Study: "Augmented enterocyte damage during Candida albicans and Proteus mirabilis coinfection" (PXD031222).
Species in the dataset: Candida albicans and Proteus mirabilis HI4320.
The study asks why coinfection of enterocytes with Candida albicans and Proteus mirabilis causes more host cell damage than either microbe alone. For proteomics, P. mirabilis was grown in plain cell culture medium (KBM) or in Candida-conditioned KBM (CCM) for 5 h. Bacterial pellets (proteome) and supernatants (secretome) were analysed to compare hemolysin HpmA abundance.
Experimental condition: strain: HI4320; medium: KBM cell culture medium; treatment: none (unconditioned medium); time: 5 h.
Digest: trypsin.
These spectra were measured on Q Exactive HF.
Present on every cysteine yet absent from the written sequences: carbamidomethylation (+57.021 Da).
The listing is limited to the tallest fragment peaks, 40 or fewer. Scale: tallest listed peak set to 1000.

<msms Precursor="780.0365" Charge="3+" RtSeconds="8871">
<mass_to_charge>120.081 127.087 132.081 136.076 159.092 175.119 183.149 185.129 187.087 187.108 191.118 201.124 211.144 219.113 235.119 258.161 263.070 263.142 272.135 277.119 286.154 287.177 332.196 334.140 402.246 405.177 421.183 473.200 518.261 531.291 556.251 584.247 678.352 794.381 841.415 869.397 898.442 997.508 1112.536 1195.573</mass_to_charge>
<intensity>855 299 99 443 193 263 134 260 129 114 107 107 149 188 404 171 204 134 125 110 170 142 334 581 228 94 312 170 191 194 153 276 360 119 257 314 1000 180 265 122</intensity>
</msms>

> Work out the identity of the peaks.
175.119 (y1); 402.246 (y3); 531.291 (y4); 678.352 (y5); 841.415 (y6); 898.442 (y7); 997.508 (y8); 1112.536 (y9); 286.154 (b2); 869.397 (b7); 272.135 (y2-NH3); 1195.573 (y10-CH4SO); 258.161 (a2); 183.149 (internal-PL-CO); 211.144 (internal-PL); 235.119 (internal-PH); 263.070 (internal-M[+15.9949]D); 277.119 (internal-FE); 421.183 (internal-PHAD); 584.247 (internal-PHADY); 120.081 (imm F); 136.076 (imm Y); 159.092 (imm W)

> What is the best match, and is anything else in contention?
VWPHADYPLM[+15.9949]DVGYFELNR
Match confidence: very high

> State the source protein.
Catalase (katA, P42321, Proteus mirabilis), residues 281 to 299; it is shared, with other genes numbering 1.

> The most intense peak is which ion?
m/z: 898.442 | Ion: y7 | Description: the last 7 residues (GYFELNR), charge 1+

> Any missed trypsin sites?
Missed sites: 0.

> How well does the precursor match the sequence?
With a calculated m/z of 780.0369, the error comes to -0.5 ppm.